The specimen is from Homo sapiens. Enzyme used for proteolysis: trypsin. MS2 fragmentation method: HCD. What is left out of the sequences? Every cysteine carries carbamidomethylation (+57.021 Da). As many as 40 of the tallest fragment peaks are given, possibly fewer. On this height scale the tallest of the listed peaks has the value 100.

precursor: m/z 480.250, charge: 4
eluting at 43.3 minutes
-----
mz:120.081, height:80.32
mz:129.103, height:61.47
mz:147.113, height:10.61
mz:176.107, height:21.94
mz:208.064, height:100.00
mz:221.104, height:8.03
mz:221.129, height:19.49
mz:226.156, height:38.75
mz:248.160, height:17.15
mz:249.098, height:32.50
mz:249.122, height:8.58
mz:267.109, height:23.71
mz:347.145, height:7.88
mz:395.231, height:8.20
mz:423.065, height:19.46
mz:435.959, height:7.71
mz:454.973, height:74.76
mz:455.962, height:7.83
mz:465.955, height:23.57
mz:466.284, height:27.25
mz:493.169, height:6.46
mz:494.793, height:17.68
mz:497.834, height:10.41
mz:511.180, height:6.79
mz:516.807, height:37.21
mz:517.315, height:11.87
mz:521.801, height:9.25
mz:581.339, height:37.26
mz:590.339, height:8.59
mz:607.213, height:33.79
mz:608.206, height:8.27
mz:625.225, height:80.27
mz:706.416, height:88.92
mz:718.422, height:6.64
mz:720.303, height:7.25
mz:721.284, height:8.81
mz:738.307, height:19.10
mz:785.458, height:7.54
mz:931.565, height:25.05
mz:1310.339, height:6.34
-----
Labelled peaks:
y(6) 706.416
F immonium 120.081
b(5) 625.225
y(1)-H2O 129.103
internal-PK 226.156
y(10)-H2O^2 581.339
y(9)^2 516.807
b(5)-H2O 607.213
b(2)-H2O 249.098
y(8)^2 466.284
y(8) 931.565
b(2) 267.109
internal-FT-CO 221.129
b(6) 738.307
y(2) 248.160
y(1) 147.113
b(6)-NH3 721.284
y(10)^2 590.339
internal-FT 249.122
y(3) 395.231
b(6)-H2O 720.303
b(4) 511.180
b(4)-H2O 493.169
What it could be: {"EHEDNIFTPKPTLFTK picked at isotope +1": "fairly high, 90%"}
Modified residues: none; Elemental formula: C88H133N21O27; Calculated monoisotopic mass: 1915.9680 Da; Explained intensity: 66%; Source protein: Progesterone-induced-blocking factor 1 (PIBF1, Q8WXW3); Location: 728-743; Precursor neutral mass: 1916.971 Da (M+1 peak)